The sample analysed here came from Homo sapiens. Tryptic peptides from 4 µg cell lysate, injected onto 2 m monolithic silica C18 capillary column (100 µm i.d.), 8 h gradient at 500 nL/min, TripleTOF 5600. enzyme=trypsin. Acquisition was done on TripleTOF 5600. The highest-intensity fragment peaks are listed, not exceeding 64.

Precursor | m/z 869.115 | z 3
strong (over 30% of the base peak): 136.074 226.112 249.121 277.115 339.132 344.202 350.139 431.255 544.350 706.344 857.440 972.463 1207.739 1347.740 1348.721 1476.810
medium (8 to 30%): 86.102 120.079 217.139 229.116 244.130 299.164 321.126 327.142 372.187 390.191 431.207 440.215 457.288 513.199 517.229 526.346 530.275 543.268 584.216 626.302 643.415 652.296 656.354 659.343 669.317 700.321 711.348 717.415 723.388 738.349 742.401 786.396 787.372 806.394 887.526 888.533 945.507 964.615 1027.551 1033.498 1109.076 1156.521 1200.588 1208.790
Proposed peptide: EFIYYADVKEPESFPFVILGNK
Assignment confidence: probable, 90%
Modifications: none; Chemical formula: C126H181N25O35; Intensity explained: 34%; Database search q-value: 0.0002; Protein: Ras-related protein Rab-9A (RAB9A, P51151); Protein positions: 104-125; Precursor neutral mass: 2604.323 Da; Residues the ladder does not order: E1-F2, I3-Y5, D7-E10, P11-F14, P15-F16, L19-K22
Annotated peaks: 431.26 [y4] | 544.35 [y5] | 643.42 [y6] | 887.53 [y8] | 1347.74 [y12] | 945.51 [y17++] | 277.12 [b2] | 787.37 [b6] | 244.13 [y2-NH3] | 372.19 [b3-H2O] | 669.32 [b11-H2O++] | 249.12 [a2] | 513.20 [YYAD internal] | 120.08 [immonium F] | 136.07 [immonium Y]